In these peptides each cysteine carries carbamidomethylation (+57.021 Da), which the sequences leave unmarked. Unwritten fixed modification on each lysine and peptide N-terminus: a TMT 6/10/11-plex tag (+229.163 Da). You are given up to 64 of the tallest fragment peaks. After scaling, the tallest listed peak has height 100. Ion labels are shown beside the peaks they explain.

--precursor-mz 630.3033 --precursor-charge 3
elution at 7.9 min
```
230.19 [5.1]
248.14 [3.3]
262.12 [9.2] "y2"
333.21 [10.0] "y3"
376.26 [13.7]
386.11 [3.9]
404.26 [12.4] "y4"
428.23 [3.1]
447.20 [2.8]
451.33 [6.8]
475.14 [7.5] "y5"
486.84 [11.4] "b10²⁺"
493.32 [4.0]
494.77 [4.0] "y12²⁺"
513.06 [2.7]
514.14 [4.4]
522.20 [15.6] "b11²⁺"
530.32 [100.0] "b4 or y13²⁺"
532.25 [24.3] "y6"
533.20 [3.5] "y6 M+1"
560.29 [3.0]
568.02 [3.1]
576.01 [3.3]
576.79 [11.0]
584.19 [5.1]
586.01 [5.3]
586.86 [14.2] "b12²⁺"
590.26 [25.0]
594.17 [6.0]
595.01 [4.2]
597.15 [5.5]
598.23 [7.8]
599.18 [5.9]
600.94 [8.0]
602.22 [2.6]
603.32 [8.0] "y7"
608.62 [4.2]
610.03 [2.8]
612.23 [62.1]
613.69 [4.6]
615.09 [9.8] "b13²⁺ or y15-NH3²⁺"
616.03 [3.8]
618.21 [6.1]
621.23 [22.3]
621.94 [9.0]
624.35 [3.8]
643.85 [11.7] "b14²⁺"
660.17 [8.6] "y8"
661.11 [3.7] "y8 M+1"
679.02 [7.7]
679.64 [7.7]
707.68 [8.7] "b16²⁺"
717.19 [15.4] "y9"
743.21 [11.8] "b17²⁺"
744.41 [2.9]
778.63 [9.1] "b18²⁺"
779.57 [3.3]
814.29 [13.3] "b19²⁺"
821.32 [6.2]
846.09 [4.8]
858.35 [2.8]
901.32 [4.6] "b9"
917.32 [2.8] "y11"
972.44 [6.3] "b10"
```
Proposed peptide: EGGGGGDAAAAEGGAGAAASR, probability 99%
Mods: only the fixed ones
Precursor error: +0.4 ppm
Share of listed intensity explained: 52%
Bond coverage: 11 of 20
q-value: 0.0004
Neutral mass: 1887.888 Da
Residues whose order the peaks leave open: E1-A9, S20-R21

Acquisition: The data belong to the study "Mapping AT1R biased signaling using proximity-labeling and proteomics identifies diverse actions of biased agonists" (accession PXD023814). This one is from Homo sapiens. Sample details: material: cells (streptavidin-enriched proximity-labeled proteins); genotype: doxycycline-inducible AT1R-APEX overexpression; extract: biotin-streptavidin enrichment; method: TMT multiplexed labeling, Orbitrap. For digestion, trypsin was used. The technique used to fragment the peptides was CID. Low-resolution MS/MS; allow 0.5 m/z on fragment masses.